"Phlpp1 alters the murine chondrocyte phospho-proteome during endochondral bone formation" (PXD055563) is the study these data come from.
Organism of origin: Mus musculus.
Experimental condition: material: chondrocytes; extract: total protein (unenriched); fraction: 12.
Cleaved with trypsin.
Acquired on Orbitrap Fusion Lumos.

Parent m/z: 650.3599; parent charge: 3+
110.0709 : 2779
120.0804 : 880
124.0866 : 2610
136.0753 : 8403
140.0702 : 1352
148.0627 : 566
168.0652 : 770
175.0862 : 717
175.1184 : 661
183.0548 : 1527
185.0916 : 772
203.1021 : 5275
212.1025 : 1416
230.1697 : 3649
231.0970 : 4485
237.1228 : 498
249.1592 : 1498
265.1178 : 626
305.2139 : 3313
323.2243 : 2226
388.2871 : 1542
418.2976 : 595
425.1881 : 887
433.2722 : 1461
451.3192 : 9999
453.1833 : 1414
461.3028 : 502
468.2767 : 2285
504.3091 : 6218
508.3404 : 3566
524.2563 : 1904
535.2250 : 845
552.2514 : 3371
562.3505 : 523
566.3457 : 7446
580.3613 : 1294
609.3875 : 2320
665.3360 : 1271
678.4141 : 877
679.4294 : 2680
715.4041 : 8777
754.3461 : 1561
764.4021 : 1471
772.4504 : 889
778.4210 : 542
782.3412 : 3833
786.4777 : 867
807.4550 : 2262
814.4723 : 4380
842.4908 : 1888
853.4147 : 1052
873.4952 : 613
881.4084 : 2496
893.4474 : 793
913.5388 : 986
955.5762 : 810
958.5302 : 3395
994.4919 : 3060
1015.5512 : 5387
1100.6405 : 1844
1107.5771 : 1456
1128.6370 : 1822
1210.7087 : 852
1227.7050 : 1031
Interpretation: TEVSNNHVLIYLDK[TMTpro]
Probability correct: 99%
Next best: n/a
Modifications: a TMTpro tag on K14 | Formula: C81[13C]7H142N20[15N]2O27 | Calculated mass: 1948.0590 Da | Explained intensity: 42% | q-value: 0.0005 | Order taken from the database: T1-E2, V3-H7
Ion assignments: {"y1": 451.3192, "y2": 566.3457, "y3": 679.4294, "y4": 842.4908, "y5": 955.5762, "b2": 231.0970, "b7": 782.3412, "b8": 881.4084, "b9": 994.4919, "b10": 1107.5771, "a2": 203.1021, "a7": 754.3461, "a8": 853.4147, "internal-SNNH": 453.1833, "imm. H": 110.0709, "imm. Y": 136.0753, "whole tag": 305.2139}